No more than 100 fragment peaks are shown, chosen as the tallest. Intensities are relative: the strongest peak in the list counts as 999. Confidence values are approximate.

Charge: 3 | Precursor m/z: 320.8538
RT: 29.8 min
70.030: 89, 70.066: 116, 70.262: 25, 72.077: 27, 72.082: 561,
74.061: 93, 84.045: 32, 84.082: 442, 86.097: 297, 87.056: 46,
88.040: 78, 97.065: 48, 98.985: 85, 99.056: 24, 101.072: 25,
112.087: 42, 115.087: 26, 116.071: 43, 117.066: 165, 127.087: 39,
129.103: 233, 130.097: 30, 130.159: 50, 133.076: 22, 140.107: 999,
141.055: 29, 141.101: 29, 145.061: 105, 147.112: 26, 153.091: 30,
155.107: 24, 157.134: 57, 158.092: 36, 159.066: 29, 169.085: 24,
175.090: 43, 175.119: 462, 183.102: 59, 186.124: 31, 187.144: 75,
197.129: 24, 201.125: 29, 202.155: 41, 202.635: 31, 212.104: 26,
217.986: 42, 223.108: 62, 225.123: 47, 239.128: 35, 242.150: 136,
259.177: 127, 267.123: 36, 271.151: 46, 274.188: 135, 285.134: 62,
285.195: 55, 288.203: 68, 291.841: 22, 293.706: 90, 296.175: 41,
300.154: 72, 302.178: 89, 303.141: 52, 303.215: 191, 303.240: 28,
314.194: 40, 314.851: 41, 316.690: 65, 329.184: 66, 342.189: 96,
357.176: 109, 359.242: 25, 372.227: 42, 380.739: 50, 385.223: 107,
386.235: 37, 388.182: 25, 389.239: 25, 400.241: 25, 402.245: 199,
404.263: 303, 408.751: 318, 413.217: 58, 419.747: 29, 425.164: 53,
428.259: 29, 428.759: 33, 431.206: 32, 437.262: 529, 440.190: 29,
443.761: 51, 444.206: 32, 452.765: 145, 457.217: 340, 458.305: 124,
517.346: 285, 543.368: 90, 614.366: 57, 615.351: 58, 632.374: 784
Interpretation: SGK[Propionyl]DLTKR
Conf.: 90%
Modifications: propionylation on K3
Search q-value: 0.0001
Taxon: Homo sapiens
Order not shown by the fragments: none
Ion assignments: 74.061 is immonium T, 84.082 is immonium K-NH3, 86.097 is immonium L/I, 88.040 is immonium D, 112.087 is immonium R-NH3, 117.066 is a2, 145.061 is b2, 158.092 is y1-NH3, 175.119 is y1, 202.635 is y3 2+, 259.177 is y4 2+, 303.215 is y2, 314.851 is p-H2O 3+, 316.690 is y5 2+, 329.184 is b3, 357.176 is int. GK[Propionyl]D, 400.241 is y6-NH3 2+, 404.263 is y3, 408.751 is y6 2+, 428.259 is y7-H2O 2+, 437.262 is y7 2+, 444.206 is b4, 517.346 is y4, 614.366 is y5-H2O, 615.351 is y5-NH3, 632.374 is y5

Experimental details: Sample origin: Homo sapiens. The sample: strain: U2OS; material: cells (histone gel bands from total extract). The proteins underwent trypsin digestion. Spectra were recorded on Q Exactive HF using HCD fragmentation.